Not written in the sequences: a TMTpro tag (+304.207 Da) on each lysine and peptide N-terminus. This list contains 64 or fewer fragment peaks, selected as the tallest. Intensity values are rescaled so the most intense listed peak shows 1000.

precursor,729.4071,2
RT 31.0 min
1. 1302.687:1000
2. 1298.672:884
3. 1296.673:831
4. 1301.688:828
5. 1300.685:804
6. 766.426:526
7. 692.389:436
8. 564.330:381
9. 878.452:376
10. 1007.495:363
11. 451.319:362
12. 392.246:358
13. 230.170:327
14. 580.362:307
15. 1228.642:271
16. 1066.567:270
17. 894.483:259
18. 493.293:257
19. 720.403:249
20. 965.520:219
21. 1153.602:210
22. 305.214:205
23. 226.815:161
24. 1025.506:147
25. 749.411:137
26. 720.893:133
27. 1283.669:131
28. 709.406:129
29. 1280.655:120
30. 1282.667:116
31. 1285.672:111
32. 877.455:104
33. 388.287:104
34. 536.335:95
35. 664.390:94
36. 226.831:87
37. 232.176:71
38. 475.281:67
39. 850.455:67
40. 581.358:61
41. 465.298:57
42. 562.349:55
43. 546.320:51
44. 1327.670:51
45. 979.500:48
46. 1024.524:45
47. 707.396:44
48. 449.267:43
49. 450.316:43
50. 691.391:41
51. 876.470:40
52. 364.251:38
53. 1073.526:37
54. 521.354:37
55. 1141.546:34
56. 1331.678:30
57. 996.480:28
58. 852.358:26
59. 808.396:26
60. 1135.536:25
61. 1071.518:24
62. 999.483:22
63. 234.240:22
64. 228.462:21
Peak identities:
766.426 → y4
692.389 → b4
564.330 → b3
878.452 → b6
1007.495 → b7
451.319 → y1
392.246 → b1
580.362 → y2
1066.567 → y7
894.483 → y5
493.293 → b2
720.403 → prec-H2O^2
965.520 → y6
305.214 → cleaved tag
749.411 → b5
720.893 → prec-NH3^2
709.406 → y3
877.455 → y5-NH3
536.335 → a3
664.390 → a4
475.281 → b2-H2O
850.455 → a6
465.298 → a2
562.349 → y2-H2O
546.320 → b3-H2O
979.500 → a7
691.391 → y3-H2O
876.470 → y5-H2O
364.251 → a1
Peptide call: STAQGEEK [very high, 99%]
Chemical formula: C49[13C]14H106N12[15N]4O22
Explained intensity: 46%
Protein match: Uncharacterized protein (Bd1448, Q6MN17)
Organism: Bdellovibrio bacteriovorus
Measured neutral mass: 1456.800 Da
Order not fixed by the main ion series: none

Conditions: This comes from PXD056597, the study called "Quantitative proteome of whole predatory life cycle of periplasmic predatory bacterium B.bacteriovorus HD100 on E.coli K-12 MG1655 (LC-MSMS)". Source organism: Bdellovibrio bacteriovorus HD100. The sample: strain: HD100 and K-12 MG1655; material: cell pellet; genotype: wild type; medium: Ca/HEPES buffer. Enzyme: trypsin. The mass spectrometer was Orbitrap Fusion Lumos.